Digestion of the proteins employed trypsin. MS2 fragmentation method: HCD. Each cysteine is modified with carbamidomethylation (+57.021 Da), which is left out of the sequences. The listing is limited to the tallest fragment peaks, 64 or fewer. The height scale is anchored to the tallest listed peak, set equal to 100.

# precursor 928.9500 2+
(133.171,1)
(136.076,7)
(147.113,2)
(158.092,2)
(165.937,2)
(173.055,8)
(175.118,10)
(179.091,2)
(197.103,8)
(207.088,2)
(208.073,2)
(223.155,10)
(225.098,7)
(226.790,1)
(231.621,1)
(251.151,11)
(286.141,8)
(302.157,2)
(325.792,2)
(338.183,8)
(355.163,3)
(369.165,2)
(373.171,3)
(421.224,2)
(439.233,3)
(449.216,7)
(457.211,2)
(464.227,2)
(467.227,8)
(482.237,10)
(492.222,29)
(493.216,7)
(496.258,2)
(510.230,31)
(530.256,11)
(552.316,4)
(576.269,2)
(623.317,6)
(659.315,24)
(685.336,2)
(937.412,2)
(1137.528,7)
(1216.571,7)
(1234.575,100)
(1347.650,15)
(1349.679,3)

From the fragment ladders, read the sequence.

The precursor has m/z 928.9500 and charge 2+, which gives a neutral mass of 1855.885 Da.

y series, reading in from the C-terminus, initial value water plus a proton (19.018):
y1 175.118: +156.100 = R
y2 338.183: +163.065 = Y
y4 496.258: +158.075 = a mass that would fit A + S, or G + T
y5 659.315: +163.057 = Y
y7 937.412: +278.097 = a mass that would fit D + Y, or F + M
y9 1137.528: +200.116 = a mass that would fit L/I + S, or T + V
y10 1234.575: +97.047 = P
y11 1347.650: +113.075 = L/I
Step from the final y ion to the whole peptide (MH+): 509.24 = an open gap

Series: b; read from: N-terminus; start: a proton (1.007):
b(n) 173.055: +172.048 = a mass that would fit D + G
b(n) 286.141: +113.086 = L/I
b(n) 373.171: +87.030 = S
b(n) 510.230: +137.059 = H
b(n) 623.317: +113.087 = L/I

Reading, N- to C-terminus: {172.048}LSHLP{200.116}{278.097}Y{158.075}YR (unresolved stretches are given as masses). L stands for leucine or isoleucine, which have the same mass.

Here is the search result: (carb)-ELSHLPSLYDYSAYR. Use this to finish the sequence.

172.048: (carb)-E, 172.048 by calculation
200.116: SL, 200.116 by calculation
278.097: YD, 278.090 by calculation
158.075: SA, 158.069 by calculation
Total: 1855.874 Da calculated, 1855.885 Da from the precursor.

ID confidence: 90%
Peak annotations: 136.076 [imm(Y)], 158.092 [y1-NH3], 173.055 [b1], 175.118 [y1], 197.103 [int SH-CO], 207.088 [int SH-H2O], 223.155 [int HL-CO], 225.098 [int SH], 251.151 [int HL], 286.141 [b2], 338.183 [y2], 355.163 [b3-H2O], 373.171 [b3], 482.237 [a4], 492.222 [b4-H2O], 496.258 [y4], 510.230 [b4], 576.269 [int PSLYD], 623.317 [b5], 659.315 [y5], 937.412 [y7], 1137.528 [y9], 1216.571 [y10-H2O], 1234.575 [y10], 1347.650 [y11]